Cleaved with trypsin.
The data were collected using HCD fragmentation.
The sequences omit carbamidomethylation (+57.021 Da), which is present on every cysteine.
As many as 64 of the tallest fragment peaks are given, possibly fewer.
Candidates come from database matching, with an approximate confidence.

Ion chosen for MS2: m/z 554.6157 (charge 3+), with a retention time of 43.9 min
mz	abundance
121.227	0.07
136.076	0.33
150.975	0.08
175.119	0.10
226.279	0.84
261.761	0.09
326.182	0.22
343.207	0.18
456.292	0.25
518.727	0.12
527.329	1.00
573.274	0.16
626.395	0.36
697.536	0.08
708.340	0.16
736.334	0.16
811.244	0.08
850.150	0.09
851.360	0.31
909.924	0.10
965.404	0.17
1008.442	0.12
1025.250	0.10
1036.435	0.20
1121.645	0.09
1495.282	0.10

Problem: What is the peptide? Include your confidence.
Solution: GRGGSTGYDNAVALPAR, almost certain

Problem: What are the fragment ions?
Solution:
175.12 y1
343.21 y3
456.29 y4
527.33 y5
626.40 y6
573.27 b7
736.33 b8
851.36 b9
965.40 b10
1036.44 b11
518.73 b11^2+
326.18 y3-NH3
708.34 a8
1008.44 a11
136.08 imm. Y

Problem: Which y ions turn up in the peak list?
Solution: y1, y3, y4, y5 and y6.

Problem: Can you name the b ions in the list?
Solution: b7, b8, b9, b10 and b11.

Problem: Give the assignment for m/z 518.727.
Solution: The peak at m/z 518.727 comes from b11^2+, that is, the first 11 residues (GRGGSTGYDNA), charge 2+.